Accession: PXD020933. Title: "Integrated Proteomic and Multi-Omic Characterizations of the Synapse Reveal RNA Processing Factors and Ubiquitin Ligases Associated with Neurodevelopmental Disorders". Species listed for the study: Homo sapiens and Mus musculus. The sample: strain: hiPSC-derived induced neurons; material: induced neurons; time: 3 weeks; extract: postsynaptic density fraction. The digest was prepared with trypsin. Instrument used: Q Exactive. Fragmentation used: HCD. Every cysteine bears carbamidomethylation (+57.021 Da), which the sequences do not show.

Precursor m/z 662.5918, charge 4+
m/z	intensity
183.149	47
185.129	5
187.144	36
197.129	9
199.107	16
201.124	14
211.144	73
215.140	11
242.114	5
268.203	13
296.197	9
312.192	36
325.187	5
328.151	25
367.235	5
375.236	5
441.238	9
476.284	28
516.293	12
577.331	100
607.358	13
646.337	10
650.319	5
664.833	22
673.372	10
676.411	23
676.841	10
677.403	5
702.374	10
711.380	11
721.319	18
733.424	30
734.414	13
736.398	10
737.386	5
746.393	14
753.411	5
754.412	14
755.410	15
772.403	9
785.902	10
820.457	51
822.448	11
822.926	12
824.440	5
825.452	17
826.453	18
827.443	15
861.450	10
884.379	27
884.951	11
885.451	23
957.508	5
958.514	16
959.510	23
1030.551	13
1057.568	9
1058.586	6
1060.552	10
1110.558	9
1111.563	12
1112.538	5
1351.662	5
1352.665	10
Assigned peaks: y3 +SLR (375.236); y4 +T (476.284); y5 +T (577.331); y6 +V (676.411); y7 +G (733.424); y8 +S (820.457); b2 +(+26)-LA (211.144); b3 +T (312.192); b13^2+ (711.380); b13-H2O^2+ (702.374); a2 (183.149); TP internal (199.107); VT internal (201.124)
Proposed sequence: (+26)-LATPTYGDLNHLVSATM(ox)SGVTTSLR 40%
Precursor neutral mass: 2646.338 Da